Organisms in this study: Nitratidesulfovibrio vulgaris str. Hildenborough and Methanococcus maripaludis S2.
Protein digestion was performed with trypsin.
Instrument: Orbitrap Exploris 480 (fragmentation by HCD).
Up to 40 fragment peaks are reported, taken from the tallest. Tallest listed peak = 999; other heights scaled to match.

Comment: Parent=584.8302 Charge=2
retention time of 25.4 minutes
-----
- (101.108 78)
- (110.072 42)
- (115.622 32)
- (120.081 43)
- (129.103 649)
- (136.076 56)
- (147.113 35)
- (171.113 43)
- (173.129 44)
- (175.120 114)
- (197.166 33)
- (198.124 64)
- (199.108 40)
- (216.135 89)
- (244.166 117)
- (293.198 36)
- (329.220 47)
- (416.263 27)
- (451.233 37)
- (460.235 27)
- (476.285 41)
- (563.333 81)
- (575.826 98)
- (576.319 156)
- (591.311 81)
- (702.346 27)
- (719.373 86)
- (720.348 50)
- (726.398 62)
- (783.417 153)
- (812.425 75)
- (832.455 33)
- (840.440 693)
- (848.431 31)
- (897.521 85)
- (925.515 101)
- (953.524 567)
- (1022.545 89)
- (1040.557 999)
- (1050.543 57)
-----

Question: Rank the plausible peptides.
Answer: KSLGGYFQLR 0.99

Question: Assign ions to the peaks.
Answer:
- y9, 1040.557
- y7, 840.440
- y8, 953.524
- precursor-NH3++, 576.319
- y6, 783.417
- y1, 175.120
- precursor-H2O++, 575.826
- y9-H2O, 1022.545
- b2, 216.135
- y4, 563.333
- a1, 101.108
- b2-H2O, 198.124
- y5, 726.398
- imm(Y), 136.076
- b3, 329.220
- internal LG, 171.113
- imm(F), 120.081
- b2-NH3, 199.108
- y3, 416.263

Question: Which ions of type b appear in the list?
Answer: b2 and b3.